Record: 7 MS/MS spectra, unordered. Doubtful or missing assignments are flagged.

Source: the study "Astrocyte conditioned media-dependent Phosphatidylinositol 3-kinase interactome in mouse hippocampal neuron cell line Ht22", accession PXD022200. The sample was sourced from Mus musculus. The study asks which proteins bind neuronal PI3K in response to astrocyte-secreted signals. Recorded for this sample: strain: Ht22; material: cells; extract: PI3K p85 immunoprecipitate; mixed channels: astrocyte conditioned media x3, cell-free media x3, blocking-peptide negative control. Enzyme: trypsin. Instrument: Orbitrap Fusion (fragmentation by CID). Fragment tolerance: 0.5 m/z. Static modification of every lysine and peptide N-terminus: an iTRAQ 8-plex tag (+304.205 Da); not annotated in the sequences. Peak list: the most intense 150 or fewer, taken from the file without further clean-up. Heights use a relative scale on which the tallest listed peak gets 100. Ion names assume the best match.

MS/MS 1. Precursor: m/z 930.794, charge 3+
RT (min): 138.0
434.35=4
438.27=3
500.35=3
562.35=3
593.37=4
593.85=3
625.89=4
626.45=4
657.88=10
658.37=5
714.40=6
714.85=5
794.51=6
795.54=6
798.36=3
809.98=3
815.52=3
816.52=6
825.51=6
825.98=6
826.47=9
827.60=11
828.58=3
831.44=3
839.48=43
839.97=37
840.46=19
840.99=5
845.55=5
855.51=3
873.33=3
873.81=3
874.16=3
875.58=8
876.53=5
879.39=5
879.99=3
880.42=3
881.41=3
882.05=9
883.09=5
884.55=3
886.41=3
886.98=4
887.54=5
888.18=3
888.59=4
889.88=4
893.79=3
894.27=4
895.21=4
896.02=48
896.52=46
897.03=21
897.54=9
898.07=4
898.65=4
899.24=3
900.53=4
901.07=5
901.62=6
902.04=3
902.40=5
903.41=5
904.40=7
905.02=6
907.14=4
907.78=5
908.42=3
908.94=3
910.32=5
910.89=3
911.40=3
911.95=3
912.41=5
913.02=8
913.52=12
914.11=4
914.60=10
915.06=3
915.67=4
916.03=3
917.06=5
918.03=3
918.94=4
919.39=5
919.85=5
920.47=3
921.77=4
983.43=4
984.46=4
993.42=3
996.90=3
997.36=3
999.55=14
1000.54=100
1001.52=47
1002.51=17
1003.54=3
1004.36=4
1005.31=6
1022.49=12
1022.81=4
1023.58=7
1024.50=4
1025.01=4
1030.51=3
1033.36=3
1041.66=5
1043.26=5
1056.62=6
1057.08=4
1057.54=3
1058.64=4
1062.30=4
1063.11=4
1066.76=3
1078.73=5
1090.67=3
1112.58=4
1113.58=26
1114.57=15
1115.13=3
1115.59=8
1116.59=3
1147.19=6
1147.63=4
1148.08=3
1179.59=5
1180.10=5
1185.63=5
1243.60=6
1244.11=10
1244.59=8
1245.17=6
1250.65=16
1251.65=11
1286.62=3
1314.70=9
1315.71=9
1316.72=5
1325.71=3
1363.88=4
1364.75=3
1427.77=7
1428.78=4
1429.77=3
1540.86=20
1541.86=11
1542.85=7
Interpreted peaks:
b1+	434.35
b2+	562.35
b8++	657.88
b11++	839.48
b5+	875.58
b5+ iso1	876.53
b12++	896.02
y8+	1000.54
y8+ iso1	1001.52
b6+	1022.49
y9+	1113.58
y9+ iso1	1114.57
b7+	1185.63
b18++	1244.59
y10+	1250.65
y10+ iso1	1251.65
b8+	1314.70
b8+ iso1	1315.71
b9+	1427.77
b9+ iso1	1428.78
b10+	1540.86
b10+ iso1	1541.86
Best candidate: EQQNAFYEILHLPN[+0.9840]LNEEQR
ID confidence: 55%
Not ruled out: EQQNAFYEILHLPNLN[+0.9840]EEQR, 30%; EQQNAFYEILHLPNLNEEQ[+0.9840]R, 5%
The fragments leave the site open.
Protein's organism: Staphylococcus aureus

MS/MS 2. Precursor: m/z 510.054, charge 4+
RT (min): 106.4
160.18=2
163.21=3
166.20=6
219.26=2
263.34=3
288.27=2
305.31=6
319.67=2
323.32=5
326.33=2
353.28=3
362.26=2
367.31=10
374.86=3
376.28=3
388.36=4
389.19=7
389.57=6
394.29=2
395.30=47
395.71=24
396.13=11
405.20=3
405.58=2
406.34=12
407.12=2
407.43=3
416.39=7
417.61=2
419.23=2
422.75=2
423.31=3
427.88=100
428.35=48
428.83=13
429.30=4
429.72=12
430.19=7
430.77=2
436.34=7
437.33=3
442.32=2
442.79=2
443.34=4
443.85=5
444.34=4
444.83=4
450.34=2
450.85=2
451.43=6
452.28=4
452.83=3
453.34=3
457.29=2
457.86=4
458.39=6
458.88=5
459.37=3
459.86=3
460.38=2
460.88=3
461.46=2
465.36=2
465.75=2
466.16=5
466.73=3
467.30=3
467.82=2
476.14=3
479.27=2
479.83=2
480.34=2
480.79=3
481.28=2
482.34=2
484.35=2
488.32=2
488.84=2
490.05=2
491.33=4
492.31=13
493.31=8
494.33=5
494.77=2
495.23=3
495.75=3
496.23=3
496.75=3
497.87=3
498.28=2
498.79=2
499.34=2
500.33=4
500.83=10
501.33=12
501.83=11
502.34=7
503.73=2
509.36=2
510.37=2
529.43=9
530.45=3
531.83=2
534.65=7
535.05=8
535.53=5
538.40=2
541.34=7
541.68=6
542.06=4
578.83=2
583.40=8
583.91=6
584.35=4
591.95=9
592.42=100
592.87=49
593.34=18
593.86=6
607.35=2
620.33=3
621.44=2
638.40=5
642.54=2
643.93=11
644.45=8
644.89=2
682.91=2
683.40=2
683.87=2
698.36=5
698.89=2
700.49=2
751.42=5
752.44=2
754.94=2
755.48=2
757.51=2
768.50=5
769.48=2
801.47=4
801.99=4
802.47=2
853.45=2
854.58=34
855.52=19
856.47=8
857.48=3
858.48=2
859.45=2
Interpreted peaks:
y7++	427.88
b1+	436.34
y4+	529.43
y4+ iso1	530.45
b5++	592.42
b3+	638.40
y8++	643.93
b4+	751.42
b4+ iso1	752.44
y7+	854.58
y7+ iso1	855.52
Best candidate: MN[+0.9840]SIKPDLIQLR
ID confidence: 95%
Cleavages seen: 5 of 11; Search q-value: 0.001

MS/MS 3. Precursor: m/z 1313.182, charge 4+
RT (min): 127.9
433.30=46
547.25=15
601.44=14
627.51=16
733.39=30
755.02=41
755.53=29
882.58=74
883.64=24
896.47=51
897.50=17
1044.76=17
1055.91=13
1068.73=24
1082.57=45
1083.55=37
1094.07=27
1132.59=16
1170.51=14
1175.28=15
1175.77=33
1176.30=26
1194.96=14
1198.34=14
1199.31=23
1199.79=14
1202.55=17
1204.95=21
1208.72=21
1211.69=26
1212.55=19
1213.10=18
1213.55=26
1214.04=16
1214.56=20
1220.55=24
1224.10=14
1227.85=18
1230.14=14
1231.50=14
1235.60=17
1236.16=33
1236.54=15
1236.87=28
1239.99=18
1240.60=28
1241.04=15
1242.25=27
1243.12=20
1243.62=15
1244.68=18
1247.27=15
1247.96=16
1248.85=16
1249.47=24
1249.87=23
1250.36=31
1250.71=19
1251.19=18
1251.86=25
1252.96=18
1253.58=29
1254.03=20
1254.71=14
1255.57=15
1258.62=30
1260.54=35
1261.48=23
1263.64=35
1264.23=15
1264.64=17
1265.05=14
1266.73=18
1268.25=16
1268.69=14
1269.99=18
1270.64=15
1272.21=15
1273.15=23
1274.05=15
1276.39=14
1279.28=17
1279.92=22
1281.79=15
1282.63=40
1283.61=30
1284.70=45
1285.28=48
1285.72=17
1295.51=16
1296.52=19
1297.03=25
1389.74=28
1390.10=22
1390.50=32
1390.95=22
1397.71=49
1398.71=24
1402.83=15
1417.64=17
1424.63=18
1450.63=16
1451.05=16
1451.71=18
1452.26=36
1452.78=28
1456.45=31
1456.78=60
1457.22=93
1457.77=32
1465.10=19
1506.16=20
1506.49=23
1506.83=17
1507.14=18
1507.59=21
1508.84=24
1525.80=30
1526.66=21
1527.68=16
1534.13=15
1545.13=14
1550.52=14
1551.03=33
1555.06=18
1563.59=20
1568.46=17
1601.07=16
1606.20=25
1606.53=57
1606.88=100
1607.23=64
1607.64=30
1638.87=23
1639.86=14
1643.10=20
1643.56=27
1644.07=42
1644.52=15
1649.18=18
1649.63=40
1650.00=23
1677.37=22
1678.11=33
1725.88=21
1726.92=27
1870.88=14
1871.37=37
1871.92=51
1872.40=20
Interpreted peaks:
b1+	433.30
y5+	547.25
b3+	601.44
y6+	733.39
b9++	755.02
b6+	882.58
b6+ iso1	883.64
y7+	896.47
y7+ iso1	897.50
y8+	1082.57
y8+ iso1	1083.55
b25+++	1175.77
y9+	1211.69
y9+ iso1	1212.55
y21++	1266.73
y10+	1282.63
y10+ iso1	1283.61
b28+++	1285.28
b31+++	1390.50
y11+	1397.71
y11+ iso1	1398.71
b19++	1417.64
y33+++	1456.78
y12+	1525.80
y38+++	1606.88
y13+	1638.87
y13+ iso1	1639.86
y14+	1725.88
y14+ iso1	1726.92
y30++	1871.37
Best candidate: QPAPALPPKPPKPTTVANN[+0.9840]SMNNNMSLQDAEWYWGDISR
ID confidence: 20%
Not ruled out: QPAPALPPKPPKPTTVANNSMNNNMSLQDAEWYWGDISR isolated at M+1, 15%; QPAPALPPKPPKPTTVAN[+0.9840]NSMNNNMSLQDAEWYWGDISR, 15%; QPAPALPPKPPKPTTVANNSMN[+0.9840]NNMSLQDAEWYWGDISR, 10%; something else, 40%
The 1 Da shift has two readings: isotope or deamidation.

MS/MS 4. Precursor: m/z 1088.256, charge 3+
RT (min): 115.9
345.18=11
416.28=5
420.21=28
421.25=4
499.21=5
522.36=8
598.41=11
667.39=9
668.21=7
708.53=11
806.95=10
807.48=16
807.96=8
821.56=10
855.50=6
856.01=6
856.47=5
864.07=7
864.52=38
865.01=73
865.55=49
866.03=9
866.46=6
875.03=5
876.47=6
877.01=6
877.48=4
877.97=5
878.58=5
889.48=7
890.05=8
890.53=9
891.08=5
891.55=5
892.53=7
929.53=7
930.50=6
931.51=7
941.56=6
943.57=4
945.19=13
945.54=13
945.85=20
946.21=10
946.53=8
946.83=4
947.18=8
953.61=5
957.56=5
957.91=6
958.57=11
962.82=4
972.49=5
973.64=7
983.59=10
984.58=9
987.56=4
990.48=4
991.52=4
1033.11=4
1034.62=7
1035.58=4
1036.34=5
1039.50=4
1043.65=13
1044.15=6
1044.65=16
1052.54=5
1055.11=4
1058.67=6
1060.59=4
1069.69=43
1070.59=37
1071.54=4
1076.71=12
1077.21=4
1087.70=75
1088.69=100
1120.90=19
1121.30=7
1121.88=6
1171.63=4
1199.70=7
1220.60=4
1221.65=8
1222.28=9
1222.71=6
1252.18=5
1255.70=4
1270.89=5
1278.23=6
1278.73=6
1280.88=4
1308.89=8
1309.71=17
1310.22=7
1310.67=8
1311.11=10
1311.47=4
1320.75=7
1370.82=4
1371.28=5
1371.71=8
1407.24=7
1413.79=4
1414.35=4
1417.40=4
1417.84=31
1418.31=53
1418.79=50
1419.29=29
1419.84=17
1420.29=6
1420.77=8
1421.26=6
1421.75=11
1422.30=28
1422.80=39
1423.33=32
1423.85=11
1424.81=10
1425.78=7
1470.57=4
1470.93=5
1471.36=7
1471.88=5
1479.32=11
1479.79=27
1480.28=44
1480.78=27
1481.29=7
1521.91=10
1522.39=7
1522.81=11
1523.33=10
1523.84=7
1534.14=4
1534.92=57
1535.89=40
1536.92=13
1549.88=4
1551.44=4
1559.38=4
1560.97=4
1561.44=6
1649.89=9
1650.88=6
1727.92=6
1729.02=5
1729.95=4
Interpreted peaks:
b1+	420.21
b1+ iso1	421.25
y2+	522.36
y4+	708.53
b9++	806.95
y5+	821.56
b10++	864.52
b5+	865.55
y7+	1034.62
y7+ iso1	1035.58
y17++	1199.70
b17++	1221.65
b18++	1278.23
b20++	1371.71
y21++	1422.30
b10+	1727.92
b10+ iso1	1729.02
Best candidate: N[+0.9840]GFIQSLKDDPSQ[+0.9840]STNVLGEAK
ID confidence: 55%
Not ruled out: NGFIQ[+0.9840]SLKDDPSQ[+0.9840]STNVLGEAK, 20%; something else, 25%
The fragments leave the site open.

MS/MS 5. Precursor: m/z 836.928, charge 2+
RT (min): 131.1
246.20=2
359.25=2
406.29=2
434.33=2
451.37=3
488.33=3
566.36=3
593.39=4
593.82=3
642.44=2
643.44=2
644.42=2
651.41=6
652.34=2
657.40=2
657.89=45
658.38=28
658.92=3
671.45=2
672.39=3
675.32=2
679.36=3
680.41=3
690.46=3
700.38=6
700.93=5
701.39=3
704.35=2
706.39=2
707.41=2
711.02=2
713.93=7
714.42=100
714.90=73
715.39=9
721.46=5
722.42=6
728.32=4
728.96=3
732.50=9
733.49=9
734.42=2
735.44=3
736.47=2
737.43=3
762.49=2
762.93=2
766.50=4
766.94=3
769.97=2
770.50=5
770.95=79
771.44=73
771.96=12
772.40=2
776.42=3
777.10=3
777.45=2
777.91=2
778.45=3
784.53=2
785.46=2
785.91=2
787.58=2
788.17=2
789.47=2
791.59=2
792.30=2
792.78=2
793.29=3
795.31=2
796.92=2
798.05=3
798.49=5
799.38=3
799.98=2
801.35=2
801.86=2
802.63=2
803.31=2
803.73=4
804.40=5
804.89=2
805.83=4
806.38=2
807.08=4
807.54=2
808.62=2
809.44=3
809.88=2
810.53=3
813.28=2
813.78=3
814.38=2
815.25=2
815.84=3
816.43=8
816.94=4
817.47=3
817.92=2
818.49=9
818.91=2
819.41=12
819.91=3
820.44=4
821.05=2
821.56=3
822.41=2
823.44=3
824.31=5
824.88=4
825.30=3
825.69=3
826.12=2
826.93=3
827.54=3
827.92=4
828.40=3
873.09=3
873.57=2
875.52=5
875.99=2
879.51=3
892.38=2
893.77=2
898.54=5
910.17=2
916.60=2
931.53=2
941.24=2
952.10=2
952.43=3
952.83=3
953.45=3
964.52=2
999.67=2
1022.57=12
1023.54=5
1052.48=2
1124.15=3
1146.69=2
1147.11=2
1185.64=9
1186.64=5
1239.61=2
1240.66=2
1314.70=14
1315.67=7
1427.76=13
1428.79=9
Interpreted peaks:
y2+	246.20
y3+	359.25
b1+	434.33
y4+	488.33
y5+	651.41
y5+ iso1	652.34
b3-H2O+	672.39
b3+	690.46
y6+	798.49
b4+	804.40
b5+	875.52
b6+	1022.57
b6+ iso1	1023.54
b7+	1185.64
b7+ iso1	1186.64
b8+	1314.70
b8+ iso1	1315.67
b9+	1427.76
b9+ iso1	1428.79
Best candidate: EQQNAFYEILN
ID confidence: 90%
Cleavages seen: 8 of 10; Protein's organism: Staphylococcus aureus

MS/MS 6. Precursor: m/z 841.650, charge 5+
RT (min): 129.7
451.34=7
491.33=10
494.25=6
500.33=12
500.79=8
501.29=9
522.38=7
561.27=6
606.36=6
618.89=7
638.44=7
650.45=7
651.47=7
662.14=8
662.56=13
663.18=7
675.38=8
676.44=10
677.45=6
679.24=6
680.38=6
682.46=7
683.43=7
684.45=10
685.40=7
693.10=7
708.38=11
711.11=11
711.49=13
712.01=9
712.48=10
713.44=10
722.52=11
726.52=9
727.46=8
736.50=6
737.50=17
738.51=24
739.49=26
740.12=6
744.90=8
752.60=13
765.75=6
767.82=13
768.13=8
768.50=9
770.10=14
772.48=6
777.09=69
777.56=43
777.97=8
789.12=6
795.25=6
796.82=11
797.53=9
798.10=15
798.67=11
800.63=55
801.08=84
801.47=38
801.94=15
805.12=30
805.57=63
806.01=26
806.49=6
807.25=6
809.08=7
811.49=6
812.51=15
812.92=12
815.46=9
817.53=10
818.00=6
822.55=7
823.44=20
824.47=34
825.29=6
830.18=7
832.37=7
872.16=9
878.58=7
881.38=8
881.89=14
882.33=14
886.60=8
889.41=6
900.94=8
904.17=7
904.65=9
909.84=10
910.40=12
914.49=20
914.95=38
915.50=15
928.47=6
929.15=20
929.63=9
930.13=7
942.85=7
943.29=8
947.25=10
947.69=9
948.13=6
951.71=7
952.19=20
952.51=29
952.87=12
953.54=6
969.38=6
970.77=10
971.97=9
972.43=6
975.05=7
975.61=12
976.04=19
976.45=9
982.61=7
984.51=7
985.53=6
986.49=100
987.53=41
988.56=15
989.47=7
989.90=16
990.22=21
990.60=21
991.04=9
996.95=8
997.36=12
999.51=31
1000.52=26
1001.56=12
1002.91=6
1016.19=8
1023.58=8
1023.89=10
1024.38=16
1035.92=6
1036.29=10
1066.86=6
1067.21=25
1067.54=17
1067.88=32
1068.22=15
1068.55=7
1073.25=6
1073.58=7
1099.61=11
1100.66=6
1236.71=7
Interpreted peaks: -
Best candidate: unidentified

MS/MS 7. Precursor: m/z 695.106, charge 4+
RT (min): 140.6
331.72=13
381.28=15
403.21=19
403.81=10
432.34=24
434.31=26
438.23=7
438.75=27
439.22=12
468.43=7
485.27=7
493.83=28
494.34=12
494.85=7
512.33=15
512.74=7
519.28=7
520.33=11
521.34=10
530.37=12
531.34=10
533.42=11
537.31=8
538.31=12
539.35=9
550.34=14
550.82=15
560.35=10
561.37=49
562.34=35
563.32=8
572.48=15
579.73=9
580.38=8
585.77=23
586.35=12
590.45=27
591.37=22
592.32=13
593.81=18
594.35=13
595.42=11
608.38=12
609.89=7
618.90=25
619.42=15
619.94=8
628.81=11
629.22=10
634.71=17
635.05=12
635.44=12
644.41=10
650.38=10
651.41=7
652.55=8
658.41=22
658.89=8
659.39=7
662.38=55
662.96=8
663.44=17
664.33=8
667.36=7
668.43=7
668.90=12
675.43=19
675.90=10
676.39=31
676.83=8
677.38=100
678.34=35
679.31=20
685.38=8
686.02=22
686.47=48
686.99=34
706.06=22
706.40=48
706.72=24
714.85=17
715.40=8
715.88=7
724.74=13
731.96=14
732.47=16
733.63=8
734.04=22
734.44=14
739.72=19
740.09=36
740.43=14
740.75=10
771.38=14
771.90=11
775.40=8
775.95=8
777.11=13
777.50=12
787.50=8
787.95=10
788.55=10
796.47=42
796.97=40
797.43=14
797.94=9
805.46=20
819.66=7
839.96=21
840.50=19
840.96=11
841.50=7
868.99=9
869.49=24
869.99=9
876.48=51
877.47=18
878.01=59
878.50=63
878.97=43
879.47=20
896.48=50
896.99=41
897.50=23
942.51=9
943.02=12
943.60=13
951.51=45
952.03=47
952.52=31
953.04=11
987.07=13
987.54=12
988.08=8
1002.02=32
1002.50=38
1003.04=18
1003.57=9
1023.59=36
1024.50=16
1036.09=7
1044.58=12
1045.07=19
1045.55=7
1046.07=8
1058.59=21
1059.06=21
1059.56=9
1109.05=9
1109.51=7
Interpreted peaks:
y3+	432.34
b1+	434.31
y4+	561.37
y10-H2O++	609.89
y10++	618.90
y5+	662.38
y11++	675.43
y12++	731.96
y6+	775.40
y13++	796.47
b4+	805.46
b11++	839.96
b5+	876.48
b5+ iso1	877.47
y14++	878.01
b12++	896.48
y15++	951.51
y16++	987.07
b14++	1002.50
b6+	1023.59
b6+ iso1	1024.50
y17++	1044.58
b15++	1058.59
Best candidate: EQQN[+0.9840]AFYEILHLPNLTEEQR
ID confidence: 65%
Not ruled out: EQQ[+0.9840]NAFYEILHLPNLTEEQR, 30%
The fragments leave the site open.
Protein's organism: Staphylococcus aureus